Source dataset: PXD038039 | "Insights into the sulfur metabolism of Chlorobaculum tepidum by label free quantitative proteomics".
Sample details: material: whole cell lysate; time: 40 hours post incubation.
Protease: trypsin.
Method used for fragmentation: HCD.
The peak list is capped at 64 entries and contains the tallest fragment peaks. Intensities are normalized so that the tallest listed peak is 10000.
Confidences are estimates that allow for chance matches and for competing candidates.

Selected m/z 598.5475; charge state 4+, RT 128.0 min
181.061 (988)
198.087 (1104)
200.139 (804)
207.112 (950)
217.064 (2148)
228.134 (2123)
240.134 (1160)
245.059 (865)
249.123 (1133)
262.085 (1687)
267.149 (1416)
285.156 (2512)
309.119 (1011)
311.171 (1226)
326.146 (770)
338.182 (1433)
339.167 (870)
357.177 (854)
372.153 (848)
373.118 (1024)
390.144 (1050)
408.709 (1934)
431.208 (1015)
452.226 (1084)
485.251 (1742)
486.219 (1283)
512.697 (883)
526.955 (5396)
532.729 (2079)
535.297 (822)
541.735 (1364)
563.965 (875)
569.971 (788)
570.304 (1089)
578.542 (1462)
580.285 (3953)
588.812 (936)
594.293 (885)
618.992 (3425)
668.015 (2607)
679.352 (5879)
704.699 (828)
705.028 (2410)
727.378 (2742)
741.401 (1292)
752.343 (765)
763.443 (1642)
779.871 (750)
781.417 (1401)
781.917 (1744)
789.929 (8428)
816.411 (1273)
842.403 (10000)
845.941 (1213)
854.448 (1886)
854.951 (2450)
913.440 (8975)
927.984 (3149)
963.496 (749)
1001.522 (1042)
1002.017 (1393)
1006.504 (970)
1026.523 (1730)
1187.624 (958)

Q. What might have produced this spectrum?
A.
  M[+15.9949]NQFFEPPRVEALHVQNYR | near certain, 99%

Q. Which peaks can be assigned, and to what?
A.
338.182 y2
452.226 y3
580.285 y4
679.352 y5
816.411 y6
408.709 y6 2+
741.401 y12 2+
789.929 y13 2+
526.955 y13 3+
854.448 y14 2+
569.971 y14 3+
927.984 y15 2+
618.992 y15 3+
1001.522 y16 2+
668.015 y16 3+
262.085 b2
390.144 b3
781.417 y13-NH3 2+
845.941 y14-NH3 2+
198.087 b2-CH4SO
245.059 b2-NH3
326.146 b3-CH4SO
373.118 b3-NH3
779.871 b13-NH3 2+
594.293 precursor-NH3 4+
200.139 int(VQ-CO)
228.134 int(VQ)
570.304 y14 3+ M+1
781.917 y13-NH3 2+ M+1
854.951 y14 2+ M+1
1002.017 y16 2+ M+1
Probable second peptide in the scan: GNLADELFYR, 2+, precursor 599.30. Ions: b3 285.156, y3 485.251, y5 727.378, y6 842.403, y7 913.440, y8 1026.523